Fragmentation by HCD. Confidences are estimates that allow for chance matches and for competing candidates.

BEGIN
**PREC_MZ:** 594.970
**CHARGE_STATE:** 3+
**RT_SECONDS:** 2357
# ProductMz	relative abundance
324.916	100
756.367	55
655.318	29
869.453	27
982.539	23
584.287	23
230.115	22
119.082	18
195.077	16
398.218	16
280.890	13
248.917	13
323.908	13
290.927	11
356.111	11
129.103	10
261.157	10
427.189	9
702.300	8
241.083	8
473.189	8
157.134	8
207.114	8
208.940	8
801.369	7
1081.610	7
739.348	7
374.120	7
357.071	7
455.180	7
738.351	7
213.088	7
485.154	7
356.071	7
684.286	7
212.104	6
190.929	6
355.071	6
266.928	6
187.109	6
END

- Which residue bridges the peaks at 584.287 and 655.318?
  A difference of 71.031 is observed; it matches alanine (A), residue mass 71.037.

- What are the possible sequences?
  TQEEDVVLLTAGEHNK
Confidence: confident

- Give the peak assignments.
  261.16,y(2)
398.22,y(3)
584.29,y(5)
655.32,y(6)
756.37,y(7)
869.45,y(8)
982.54,y(9)
1081.61,y(10)
230.12,b(2)
702.30,b(6)
801.37,b(7)
129.10,y(1)-H2O
738.35,y(7)-H2O
739.35,y(7)-NH3
212.10,b(2)-H2O
213.09,b(2)-NH3
684.29,b(6)-H2O
356.11,EED-H2O internal
374.12,EED internal
473.19,EEDV internal

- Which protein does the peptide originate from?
  Aspartate--tRNA ligase, mitochondrial (DARS2, Q6PI48), residues 432 to 447.

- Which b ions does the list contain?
  b2, b6 and b7.